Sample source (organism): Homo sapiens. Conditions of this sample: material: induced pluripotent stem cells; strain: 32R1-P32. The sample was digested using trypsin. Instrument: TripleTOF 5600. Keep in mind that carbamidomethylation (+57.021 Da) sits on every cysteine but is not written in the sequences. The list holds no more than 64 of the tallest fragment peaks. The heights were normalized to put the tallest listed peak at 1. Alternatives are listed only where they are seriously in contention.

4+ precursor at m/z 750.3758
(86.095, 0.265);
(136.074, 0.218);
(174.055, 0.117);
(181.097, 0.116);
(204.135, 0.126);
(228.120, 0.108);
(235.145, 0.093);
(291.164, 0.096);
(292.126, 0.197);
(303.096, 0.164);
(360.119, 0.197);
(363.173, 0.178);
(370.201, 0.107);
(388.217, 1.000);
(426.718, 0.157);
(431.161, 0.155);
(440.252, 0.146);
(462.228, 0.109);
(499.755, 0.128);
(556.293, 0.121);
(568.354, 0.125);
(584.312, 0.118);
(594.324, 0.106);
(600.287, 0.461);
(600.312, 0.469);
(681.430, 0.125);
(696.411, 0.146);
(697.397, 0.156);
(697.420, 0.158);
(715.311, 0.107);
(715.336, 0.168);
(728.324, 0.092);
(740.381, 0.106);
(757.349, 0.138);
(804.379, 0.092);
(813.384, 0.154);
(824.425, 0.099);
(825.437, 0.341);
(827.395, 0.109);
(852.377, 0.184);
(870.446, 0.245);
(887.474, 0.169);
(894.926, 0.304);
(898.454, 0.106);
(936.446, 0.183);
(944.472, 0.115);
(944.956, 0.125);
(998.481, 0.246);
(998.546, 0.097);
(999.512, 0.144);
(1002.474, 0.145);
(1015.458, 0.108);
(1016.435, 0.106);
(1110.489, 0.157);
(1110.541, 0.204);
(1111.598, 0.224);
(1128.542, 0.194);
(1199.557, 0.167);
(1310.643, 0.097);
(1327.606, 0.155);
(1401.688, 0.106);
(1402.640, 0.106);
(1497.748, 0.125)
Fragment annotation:
ion	m/z
y2	204.135
y3	291.164
y4	388.217
y6	600.287
y7	715.336
y8	852.377
y9	1015.458
y10	1128.542
y11	1199.557
y12	1327.606
y14	1497.748
y15(2+)	813.384
y16(2+)	894.926
y17(2+)	944.472
b1	174.055
b2	303.096
b3	360.119
b4	431.161
b7	757.349
b8	870.446
b9	998.481
b9(2+)	499.755
b10	1111.598
b10(2+)	556.293
y4-18	370.201
y10-18	1110.541
y15-18(2+)	804.379
b8-18(2+)	426.718
int. YQ	292.126
L/I immonium	86.095
Y immonium	136.074
Rank 1: (ac)-MEGAKPTLQLVYQAVQALYHDPDPSGK (99%)
Molecular formula: C134H208N34O42S; Explained intensity: 58%; Taxon: Homo sapiens